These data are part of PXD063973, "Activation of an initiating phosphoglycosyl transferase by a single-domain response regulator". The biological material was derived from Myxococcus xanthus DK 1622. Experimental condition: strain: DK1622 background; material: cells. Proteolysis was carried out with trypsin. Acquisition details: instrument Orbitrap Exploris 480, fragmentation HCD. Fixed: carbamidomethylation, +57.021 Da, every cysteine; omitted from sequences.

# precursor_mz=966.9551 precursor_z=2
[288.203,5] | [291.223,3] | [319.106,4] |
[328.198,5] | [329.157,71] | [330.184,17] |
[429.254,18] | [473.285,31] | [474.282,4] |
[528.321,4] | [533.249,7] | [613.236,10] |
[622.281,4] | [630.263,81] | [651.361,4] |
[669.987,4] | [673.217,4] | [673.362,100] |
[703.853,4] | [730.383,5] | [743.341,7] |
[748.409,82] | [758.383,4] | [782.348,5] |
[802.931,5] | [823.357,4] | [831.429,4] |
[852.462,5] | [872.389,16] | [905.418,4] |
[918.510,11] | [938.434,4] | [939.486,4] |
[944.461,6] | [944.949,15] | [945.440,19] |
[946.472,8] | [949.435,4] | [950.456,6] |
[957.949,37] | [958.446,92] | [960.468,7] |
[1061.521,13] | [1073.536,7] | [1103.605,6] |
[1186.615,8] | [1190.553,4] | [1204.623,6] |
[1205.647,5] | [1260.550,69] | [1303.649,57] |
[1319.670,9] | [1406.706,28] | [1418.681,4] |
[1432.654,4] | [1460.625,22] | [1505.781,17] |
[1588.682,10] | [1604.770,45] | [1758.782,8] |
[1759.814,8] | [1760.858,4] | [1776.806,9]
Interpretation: RGDWDIETATDAEQGLR (confidence 99%)
Formula: C80H125N25O31 | Calculated monoisotopic mass: 1931.8973 Da | Error: -0.9 ppm | Intensity explained: 66% | Protein's organism: Myxococcus xanthus | Neutral mass: 1931.896 Da | Order not shown by the fragments: G2-D3, A9-D11, A12-E13
Interpreted peaks: 288.203 y2+ | 328.198 y3-NH3+ | 329.157 b3+ | 473.285 y4+ | 613.236 b5-NH3+ | 630.263 b5+ | 673.362 y6+ | 743.341 b6+ | 823.357 b15++ | 872.389 b7+ | 957.949 precursor-H2O++ | 958.446 precursor-NH3++ | 960.468 y9+ | 1061.521 y10+ | 1190.553 y11+ | 1260.550 b11+ | 1303.649 y12+ | 1418.681 y13+ | 1460.625 b13+ | 1588.682 b14+ | 1604.770 y14+ | 1758.782 b16+ | 1776.806 y16+
Likely also present: VMVVVSDTGQGIPPEHLR (2+, m/z 967.51): 330.184 b3+ | 429.254 b4+ | 528.321 b5+ | 651.361 y5+ | 730.383 b7+ | 748.409 y6+ | 831.429 b8+ | 918.510 y8+ | 1186.615 b12+ | 1319.670 y12+ | 1406.706 y13+